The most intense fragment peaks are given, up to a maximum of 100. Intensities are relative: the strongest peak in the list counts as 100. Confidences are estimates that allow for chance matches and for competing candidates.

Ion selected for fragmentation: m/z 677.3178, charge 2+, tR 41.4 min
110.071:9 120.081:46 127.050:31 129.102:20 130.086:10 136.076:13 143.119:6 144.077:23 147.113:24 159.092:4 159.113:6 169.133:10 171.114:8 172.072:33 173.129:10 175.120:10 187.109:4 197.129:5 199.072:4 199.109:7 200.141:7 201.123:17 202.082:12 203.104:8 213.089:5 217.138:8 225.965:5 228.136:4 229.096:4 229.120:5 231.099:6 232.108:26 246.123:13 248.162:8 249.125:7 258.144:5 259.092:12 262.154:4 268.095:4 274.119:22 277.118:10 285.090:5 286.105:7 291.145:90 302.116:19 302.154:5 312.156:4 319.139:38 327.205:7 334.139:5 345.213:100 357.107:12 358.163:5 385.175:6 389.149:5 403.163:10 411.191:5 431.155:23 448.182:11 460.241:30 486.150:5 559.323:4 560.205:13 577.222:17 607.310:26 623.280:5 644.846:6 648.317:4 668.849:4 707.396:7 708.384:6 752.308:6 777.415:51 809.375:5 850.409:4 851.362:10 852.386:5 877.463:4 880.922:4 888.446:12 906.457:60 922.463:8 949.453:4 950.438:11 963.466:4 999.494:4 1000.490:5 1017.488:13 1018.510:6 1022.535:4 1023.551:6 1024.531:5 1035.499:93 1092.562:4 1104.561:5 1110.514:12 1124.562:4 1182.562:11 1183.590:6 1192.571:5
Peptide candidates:
#1 (+57.02)-NFEEVAFDPTK, probability 75%
Precursor neutral mass: 1352.621 Da
Peak identities:
y_1	147.11
y_2	248.16
y_3	345.21
y_4	460.24
y_5	607.31
y_7	777.42
y_8	906.46
y_9	1035.50
y_10	1182.56
b_1	172.07
b_2	319.14
b_3	448.18
b_4	577.22
y_1-H2O	129.10
y_1-NH3	130.09
y_3-H2O	327.21
y_8-H2O	888.45
y_9-H2O	1017.49
b_2-NH3	302.12
b_3-NH3	431.16
b_4-NH3	560.21
a_1	144.08
a_2	291.15
int(VA-CO)	143.12
int(VA)	171.11
int(PT)	199.11
int(EV-CO)	201.12
int(DP)	213.09
int(EV)	229.12
int(EE-CO)	231.10
int(FE-CO)	249.13
int(EE)	259.09
int(FE)	277.12
int(AFD)	334.14
int(EEV)	358.16
Imm-F	120.08

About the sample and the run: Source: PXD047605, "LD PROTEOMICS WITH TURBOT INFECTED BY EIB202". Taxonomy: Scophthalmus maximus. Recorded for this sample: material: liver lipid droplets; time: 48 hours post-injection; treatment: PBS injection (control). Proteins were subjected to digestion with trypsin. Acquired on Q Exactive HF with HCD.